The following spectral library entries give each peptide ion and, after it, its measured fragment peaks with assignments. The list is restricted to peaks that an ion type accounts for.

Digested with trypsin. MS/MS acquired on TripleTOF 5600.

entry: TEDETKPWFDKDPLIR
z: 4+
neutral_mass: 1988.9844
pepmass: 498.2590
x: [86.098,1286.699,587.310,288.198,613.372,84.047,203.103,231.108,70.068,587.635,856.464,74.059,84.083,175.121,546.231,249.678,102.055,506.231,741.443,213.085,472.274,758.454,401.279,1003.546]
h: [999,999,762,619,619,523,523,523,476,476,476,381,381,381,381,359,333,333,298,285,276,265,265,252]
ann: ["immonium L/I","y10","y14 3+","y2","y5","immonium E-H2O","a2","b2","immonium P","y14 3+ isotope","y7","a1","immonium K-NH3","y1","int(PWFD)","y4 2+","immonium E","int(FDKD)","y6","b2-H2O","y11 3+","y12 2+","y3","y8"]
Estimated confidence: confident